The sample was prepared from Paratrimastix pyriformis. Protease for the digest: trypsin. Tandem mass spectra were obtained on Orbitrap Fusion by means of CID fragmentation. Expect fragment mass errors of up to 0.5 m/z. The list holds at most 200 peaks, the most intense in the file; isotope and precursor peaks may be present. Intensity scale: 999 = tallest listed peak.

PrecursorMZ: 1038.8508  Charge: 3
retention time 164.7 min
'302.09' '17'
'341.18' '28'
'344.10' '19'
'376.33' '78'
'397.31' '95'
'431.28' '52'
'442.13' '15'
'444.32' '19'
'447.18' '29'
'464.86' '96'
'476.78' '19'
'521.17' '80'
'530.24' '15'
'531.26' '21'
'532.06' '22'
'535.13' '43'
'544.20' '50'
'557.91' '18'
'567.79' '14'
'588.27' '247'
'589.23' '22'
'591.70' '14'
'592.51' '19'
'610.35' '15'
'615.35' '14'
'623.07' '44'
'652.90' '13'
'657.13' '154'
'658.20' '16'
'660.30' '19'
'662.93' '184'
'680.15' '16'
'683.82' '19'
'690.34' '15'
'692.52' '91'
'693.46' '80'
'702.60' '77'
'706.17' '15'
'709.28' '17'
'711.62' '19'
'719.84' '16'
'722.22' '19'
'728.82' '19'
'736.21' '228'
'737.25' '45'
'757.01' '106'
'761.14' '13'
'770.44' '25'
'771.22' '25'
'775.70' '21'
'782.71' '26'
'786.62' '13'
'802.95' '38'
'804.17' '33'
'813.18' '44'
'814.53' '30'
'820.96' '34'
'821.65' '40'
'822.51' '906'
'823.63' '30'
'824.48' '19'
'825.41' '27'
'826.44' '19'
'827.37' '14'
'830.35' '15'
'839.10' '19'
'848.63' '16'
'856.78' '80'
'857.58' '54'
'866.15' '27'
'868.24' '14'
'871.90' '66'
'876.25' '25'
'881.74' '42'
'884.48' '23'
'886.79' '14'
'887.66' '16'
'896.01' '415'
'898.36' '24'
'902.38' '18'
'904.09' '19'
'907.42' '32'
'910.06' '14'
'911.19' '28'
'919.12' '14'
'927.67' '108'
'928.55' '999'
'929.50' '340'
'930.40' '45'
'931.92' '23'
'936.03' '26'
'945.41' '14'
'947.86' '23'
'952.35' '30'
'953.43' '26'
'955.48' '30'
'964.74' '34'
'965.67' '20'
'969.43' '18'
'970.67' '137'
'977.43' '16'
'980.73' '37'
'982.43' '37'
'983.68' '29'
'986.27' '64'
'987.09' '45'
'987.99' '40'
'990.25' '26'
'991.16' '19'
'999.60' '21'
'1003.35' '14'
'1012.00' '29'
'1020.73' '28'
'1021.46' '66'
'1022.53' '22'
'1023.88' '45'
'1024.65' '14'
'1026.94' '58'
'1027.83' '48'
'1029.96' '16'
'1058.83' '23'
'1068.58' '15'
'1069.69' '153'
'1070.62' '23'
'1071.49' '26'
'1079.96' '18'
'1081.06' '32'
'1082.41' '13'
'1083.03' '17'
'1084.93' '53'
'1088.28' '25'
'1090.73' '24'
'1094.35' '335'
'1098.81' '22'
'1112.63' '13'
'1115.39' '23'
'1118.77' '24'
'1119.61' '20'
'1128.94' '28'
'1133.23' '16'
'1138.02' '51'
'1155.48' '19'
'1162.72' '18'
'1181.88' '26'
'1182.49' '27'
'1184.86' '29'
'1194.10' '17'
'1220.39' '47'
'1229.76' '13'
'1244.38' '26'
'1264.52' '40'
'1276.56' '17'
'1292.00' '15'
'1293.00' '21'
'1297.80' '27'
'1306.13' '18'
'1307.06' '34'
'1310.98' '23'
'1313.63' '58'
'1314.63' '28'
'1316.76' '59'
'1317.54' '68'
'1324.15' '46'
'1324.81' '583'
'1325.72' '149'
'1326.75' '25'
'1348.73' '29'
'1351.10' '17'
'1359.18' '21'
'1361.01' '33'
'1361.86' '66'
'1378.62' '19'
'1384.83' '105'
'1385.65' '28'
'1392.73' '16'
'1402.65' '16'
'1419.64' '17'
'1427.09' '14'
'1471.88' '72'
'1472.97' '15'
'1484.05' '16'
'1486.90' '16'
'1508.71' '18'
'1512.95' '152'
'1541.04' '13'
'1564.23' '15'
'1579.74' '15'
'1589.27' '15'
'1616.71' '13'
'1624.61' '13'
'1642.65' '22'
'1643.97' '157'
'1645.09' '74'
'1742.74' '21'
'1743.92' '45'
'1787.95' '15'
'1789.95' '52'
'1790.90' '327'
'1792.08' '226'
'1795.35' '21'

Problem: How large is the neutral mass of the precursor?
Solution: First m/z − 1.00728, then × 3: 3113.531 Da.

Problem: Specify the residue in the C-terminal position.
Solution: K, that is, lysine.

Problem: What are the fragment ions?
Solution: 376.33 = y1; 464.86 = y6++; 588.27 = y3; 589.23 = y3 M+1; 662.93 = y10++; 702.60 = y4; 736.21 = y11++; 757.01 = b11++; 770.44 = b4; 822.51 = b12++; 866.15 = y13++; 896.01 = b13++; 928.55 = y6; 929.50 = y6 M+1; 970.67 = b6; 1069.69 = b7; 1070.62 = b7 M+1; 1094.35 = b17++; 1184.86 = b8; 1313.63 = b9; 1314.63 = b9 M+1; 1324.81 = y10; 1325.72 = y10 M+1; 1384.83 = b10; 1385.65 = b10 M+1; 1471.88 = y11; 1472.97 = y11 M+1; 1512.95 = b11; 1643.97 = b12; 1645.09 = b12 M+1; 1790.90 = b13; 1792.08 = b13 M+1

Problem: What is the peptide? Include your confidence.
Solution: (tmt)-YTFESLVDEAQMFPDALPENPDK(tmt)
Confidence: firm

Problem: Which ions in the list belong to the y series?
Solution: y1, y3, y4, y6, y10, y11 and y13.

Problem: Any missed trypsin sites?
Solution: The peptide contains none.

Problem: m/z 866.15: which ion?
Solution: m/z 866.15, ion y13++, the last 13 residues (QMFPDALPENPDK), charge 2+.

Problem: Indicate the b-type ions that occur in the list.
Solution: b4, b6, b7, b8, b9, b10, b11, b12, b13 and b17.